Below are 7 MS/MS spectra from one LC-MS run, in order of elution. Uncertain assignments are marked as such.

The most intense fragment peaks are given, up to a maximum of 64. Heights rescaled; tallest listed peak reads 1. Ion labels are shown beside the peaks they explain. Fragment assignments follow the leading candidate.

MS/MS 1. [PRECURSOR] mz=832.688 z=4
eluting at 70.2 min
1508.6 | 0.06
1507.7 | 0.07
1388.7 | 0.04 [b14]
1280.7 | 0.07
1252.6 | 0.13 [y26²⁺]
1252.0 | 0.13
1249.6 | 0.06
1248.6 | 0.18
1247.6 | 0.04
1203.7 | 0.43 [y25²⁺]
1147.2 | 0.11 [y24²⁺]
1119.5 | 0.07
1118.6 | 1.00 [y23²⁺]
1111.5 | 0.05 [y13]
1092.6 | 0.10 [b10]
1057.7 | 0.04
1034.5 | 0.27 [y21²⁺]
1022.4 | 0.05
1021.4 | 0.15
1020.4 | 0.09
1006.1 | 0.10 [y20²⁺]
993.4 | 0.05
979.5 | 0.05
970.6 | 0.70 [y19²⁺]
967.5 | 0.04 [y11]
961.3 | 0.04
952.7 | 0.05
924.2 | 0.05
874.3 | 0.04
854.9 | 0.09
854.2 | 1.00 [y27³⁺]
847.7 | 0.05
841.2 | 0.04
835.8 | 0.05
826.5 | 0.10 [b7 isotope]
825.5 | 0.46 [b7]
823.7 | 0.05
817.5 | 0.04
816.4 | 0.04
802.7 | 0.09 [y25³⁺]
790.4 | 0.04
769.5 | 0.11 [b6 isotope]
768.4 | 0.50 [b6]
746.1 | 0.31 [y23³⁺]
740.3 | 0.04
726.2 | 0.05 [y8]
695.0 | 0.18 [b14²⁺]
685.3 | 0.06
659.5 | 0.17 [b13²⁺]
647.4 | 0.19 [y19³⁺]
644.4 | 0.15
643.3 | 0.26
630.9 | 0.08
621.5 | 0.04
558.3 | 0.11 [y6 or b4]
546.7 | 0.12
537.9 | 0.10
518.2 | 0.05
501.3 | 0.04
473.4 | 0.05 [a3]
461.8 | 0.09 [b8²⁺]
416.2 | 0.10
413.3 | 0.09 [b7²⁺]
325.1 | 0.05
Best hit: [TMT6plex]-GLTGPIGPP[Oxidation]GPAGAP[Oxidation]GDK[TMT6plex]GESGPSGPAGPTGAR
ID confidence: outside chance
Not ruled out: nothing close

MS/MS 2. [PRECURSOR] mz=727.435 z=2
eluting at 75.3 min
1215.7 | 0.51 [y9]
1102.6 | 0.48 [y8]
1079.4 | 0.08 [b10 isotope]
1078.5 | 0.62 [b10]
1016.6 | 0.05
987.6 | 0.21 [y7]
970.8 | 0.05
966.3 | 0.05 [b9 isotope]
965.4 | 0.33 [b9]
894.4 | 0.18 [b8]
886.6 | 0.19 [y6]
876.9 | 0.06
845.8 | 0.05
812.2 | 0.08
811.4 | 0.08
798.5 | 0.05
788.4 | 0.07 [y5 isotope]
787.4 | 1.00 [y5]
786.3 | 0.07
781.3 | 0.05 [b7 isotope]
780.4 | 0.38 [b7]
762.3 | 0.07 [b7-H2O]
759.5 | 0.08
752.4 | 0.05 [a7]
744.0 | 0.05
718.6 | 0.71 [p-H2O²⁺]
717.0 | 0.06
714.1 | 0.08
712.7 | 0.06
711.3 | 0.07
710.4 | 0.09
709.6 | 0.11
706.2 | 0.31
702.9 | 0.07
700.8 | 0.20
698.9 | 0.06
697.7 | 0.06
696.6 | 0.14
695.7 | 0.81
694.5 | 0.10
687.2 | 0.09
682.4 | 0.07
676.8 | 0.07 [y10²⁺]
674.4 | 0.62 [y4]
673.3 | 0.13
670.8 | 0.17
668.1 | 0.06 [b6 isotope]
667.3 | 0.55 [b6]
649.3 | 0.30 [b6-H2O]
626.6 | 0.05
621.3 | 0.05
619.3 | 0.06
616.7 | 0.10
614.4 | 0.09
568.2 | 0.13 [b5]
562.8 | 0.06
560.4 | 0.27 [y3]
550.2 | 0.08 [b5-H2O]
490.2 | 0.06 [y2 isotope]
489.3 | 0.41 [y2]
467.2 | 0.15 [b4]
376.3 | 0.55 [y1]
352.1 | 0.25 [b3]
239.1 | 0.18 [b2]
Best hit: THIDTVINALK[TMT6plex]
ID confidence: secure
Not ruled out: nothing close
Chemical formula: C62[13C]4H113N16[15N]O19 | Calculated monoisotopic mass: 1452.8503 Da | Taxon: Homo sapiens

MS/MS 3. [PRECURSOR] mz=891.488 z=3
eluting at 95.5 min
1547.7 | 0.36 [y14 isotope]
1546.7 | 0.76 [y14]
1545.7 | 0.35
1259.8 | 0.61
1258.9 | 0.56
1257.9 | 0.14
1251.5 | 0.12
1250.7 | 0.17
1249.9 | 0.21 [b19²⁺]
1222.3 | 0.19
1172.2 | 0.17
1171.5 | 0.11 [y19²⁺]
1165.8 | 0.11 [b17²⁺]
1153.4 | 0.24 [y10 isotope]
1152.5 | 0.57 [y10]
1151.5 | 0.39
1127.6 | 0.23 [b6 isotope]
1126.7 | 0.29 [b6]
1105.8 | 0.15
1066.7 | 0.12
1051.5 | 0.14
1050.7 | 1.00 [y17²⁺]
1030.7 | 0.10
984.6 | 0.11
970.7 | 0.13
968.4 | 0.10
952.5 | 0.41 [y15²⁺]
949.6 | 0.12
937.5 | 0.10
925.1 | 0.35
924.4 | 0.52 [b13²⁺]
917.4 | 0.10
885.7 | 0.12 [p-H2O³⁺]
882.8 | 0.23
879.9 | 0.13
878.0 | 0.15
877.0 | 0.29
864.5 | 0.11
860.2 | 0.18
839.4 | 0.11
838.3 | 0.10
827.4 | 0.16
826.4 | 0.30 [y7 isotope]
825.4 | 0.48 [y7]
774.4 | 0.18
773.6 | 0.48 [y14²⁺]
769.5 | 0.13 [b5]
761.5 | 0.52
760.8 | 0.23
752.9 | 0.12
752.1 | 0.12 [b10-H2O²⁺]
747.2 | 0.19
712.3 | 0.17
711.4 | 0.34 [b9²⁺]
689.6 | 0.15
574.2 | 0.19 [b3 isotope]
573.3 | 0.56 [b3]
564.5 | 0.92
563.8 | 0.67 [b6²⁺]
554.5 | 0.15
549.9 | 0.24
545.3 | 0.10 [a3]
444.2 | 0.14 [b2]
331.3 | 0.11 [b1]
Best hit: [TMT6plex]-TLEPVK[TMT6plex]PPTVPN[Deamidated]DYMTSPAR
ID confidence: favoured
Not ruled out: nothing close

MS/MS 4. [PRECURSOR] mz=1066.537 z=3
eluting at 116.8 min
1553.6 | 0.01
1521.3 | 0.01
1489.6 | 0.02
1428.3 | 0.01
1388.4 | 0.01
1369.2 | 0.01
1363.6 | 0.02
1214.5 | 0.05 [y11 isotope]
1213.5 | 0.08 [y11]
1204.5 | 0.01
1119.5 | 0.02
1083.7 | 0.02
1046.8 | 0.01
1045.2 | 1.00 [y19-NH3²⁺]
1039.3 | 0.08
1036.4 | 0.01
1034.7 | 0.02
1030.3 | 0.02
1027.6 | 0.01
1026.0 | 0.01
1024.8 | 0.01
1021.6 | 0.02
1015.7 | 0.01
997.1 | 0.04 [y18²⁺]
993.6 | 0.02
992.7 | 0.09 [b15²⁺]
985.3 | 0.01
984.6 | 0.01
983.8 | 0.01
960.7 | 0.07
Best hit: [TMT6plex]-LENNM[Oxidation]LMLPSVRPQDAGTYVC[Carbamidomethyl]TATNR with an M+1 precursor
ID confidence: uncertain
Not ruled out: [TMT6plex]-LENNMLM[Oxidation]LPSVRPQDAGTYVC[Carbamidomethyl]TATNR with an M+1 precursor [outside chance]
Localization is not certain.

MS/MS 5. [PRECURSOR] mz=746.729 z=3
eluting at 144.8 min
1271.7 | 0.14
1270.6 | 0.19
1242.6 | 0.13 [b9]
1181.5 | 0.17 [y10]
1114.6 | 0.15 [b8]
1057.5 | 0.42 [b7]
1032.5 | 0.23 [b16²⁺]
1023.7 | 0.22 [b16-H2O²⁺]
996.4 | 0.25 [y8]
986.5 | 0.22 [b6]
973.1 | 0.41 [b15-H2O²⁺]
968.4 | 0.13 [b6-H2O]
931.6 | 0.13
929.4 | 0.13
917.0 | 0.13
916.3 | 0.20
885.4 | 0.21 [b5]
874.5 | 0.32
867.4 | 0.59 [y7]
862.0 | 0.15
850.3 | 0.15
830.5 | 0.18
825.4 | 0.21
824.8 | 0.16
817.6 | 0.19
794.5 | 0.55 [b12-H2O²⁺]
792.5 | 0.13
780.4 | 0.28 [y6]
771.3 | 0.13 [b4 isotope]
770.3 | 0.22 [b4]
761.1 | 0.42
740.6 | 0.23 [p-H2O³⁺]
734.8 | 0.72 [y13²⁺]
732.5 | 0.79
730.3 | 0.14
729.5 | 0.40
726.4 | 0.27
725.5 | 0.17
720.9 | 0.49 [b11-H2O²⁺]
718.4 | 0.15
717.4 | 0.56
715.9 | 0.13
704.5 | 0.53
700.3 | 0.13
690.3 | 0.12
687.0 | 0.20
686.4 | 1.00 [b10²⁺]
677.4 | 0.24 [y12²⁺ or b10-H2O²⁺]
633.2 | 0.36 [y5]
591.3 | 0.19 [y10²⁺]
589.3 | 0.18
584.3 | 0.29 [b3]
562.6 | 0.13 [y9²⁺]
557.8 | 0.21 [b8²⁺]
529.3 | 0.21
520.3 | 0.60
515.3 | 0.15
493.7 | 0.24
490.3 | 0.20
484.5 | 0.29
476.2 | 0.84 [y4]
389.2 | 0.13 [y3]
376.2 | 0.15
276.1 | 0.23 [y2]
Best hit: [TMT6plex]-LQIWDTAGQESFR[Deamidated]SITR
ID confidence: probable
Not ruled out: nothing close
Chemical formula: C96[13C]4H157N26[15N]O31 | Calculated monoisotopic mass: 2237.1643 Da

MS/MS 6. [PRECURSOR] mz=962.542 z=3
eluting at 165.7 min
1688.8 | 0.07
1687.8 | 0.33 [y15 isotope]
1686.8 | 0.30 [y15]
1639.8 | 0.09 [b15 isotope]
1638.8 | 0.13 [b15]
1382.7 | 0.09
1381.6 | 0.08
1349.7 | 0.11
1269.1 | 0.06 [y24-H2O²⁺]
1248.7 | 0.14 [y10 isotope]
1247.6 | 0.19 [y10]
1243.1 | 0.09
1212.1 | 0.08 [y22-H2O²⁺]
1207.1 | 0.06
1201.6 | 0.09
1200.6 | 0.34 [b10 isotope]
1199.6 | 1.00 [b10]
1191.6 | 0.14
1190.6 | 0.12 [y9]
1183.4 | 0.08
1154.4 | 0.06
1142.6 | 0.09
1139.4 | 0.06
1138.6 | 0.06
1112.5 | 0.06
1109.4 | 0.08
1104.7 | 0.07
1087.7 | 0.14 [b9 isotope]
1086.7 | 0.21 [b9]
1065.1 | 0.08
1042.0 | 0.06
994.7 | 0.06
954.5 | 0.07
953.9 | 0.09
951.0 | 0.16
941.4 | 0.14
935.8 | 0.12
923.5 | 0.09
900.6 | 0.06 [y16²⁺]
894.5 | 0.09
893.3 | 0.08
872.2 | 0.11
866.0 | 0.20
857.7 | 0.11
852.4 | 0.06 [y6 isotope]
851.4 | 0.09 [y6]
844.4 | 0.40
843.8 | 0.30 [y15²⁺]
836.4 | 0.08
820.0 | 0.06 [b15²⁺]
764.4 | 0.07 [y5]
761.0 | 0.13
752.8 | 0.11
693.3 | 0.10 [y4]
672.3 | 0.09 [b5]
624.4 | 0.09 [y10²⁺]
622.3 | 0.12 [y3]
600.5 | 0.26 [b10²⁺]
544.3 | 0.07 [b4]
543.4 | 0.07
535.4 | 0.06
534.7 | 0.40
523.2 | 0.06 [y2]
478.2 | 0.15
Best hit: [TMT6plex]-TGGVQTVTLIPGDGIGPEISAAVM[Oxidation]K[TMT6plex]
ID confidence: secure
Not ruled out: nothing close
Chemical formula: C121[13C]8H219N29[15N]2O40S | Calculated monoisotopic mass: 2884.5985 Da | Taxon: Homo sapiens | Specificity: one end was not made by the enzyme

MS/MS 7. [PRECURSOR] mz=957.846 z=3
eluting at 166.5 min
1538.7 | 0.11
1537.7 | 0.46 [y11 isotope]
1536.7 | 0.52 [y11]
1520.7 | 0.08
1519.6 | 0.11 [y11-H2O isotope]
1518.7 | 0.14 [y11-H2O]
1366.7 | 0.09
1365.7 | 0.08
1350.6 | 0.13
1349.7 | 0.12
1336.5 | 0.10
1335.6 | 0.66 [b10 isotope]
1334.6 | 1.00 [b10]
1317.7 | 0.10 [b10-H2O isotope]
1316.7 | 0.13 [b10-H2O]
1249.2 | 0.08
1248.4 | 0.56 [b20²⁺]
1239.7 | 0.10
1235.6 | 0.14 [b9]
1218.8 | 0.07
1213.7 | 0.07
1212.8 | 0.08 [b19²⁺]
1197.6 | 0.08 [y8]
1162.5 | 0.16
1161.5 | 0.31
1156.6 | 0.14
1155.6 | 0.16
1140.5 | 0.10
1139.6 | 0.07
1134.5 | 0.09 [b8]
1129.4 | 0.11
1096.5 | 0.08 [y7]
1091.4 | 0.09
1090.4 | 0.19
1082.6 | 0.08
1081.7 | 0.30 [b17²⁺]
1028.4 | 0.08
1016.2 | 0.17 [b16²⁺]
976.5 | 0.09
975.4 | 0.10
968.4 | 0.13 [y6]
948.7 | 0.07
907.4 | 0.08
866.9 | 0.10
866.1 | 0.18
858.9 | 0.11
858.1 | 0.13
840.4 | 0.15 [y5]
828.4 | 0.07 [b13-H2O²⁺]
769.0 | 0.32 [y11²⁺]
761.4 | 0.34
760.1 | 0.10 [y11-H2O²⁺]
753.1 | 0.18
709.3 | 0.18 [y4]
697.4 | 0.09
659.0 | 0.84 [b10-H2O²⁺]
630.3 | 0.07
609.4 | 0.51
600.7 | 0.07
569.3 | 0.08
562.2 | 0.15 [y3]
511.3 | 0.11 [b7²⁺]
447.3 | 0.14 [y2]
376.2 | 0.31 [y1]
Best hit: [TMT6plex]-GSQ[Deamidated]QYRALTVPELTQQMFDAK[TMT6plex] with an M+1 precursor
ID confidence: uncertain
Not ruled out: [TMT6plex]-GSQQ[Deamidated]YRALTVPELTQQMFDAK[TMT6plex] with an M+1 precursor [uncertain]

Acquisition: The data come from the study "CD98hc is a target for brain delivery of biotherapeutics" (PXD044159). The origin of the sample is Homo sapiens. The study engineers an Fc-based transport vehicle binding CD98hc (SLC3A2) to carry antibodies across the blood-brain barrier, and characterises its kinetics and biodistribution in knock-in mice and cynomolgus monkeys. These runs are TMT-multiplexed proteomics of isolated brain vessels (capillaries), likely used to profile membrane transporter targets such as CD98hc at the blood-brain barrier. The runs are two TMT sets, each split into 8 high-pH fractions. Digestion enzyme: trypsin. How were the spectra acquired? On Orbitrap Fusion, using CID. Fragment tolerance: 0.5 m/z.